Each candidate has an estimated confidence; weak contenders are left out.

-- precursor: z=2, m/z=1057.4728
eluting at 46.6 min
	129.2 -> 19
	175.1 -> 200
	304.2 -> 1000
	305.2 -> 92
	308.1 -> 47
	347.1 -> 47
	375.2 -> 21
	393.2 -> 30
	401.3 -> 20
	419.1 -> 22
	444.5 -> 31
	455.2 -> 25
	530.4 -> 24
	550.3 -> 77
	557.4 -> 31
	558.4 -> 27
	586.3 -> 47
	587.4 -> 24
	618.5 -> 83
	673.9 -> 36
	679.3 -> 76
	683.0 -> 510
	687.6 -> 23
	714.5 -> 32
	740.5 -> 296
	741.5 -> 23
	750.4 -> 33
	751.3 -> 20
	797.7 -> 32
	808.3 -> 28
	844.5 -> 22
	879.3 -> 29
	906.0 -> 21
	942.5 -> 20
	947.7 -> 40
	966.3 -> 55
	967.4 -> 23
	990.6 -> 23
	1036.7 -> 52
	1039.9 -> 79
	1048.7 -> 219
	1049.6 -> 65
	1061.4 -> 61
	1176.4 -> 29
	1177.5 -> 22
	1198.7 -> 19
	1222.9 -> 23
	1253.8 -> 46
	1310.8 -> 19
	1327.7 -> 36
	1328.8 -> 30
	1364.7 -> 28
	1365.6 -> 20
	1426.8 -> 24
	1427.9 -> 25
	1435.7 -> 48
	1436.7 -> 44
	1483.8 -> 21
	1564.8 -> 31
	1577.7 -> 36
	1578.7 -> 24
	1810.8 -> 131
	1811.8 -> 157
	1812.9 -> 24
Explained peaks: y1 +R = 175.1 | y2 +E = 304.2 | y3 +D = 419.1 | y4 +M = 550.3 | y5 +E = 679.3 | y6 +E = 808.3 | y8 +SA = 966.3 | y11 +ERL = 1364.7 | y11++ = 683.0 | y12++ +D = 740.5 | b3 +YGS = 308.1 | b7 = 750.4 | b13 = 1435.7 | b14 +E = 1564.8 | b16 +MD = 1810.8 | y3-H2O = 401.3 | y9-H2O = 1061.4 | y13-NH3 = 1577.7 | a4 = 393.2 | y10++ or b11++ = 618.5 | precursor-H2O++ = 1048.7 | b7 isotope = 751.3 | y8 isotope = 967.4 | y11 isotope = 1365.6 | b13 isotope = 1436.7 | y13-NH3 isotope = 1578.7 | b16 isotope = 1811.8
Top hit: YGSIVDDERLSAEEMDER (confidence 0.99)
PTMs: none | Molecular formula: C86H136N24O36S | Calculated mass: 2112.9270 Da | Matched intensity: 73% | Cleavages seen: 10 of 17 | Source protein: Ras GTPase-activating-like protein IQGAP2 (IQGAP2, Q13576) | Taxon: Homo sapiens | Observed mass: 2112.931 Da | Order not shown by the fragments: Y1-S3, I4-D6, E8-L10, S11-A12

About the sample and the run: Organism: Homo sapiens. GFP-Trap pull-down from transfected HEK cell lysates, on-bead trypsin/LysC digestion, C18 StageTip desalting; nanoLC C18 50 cm, 100 min gradient, Orbitrap Fusion with HCD and ion-trap MS/MS; Sequest HT/Proteome Discoverer search results (.msf). The sample: strain: HEK; material: cell lysate; extract: GFP-Trap immunoprecipitation, on-bead trypsin/LysC digest; time: 2 days after transfection. Proteins were proteolysed with trypsin. Precursors were fragmented using HCD; instrument: Orbitrap Fusion. Fragment m/z values are accurate only to about 0.5.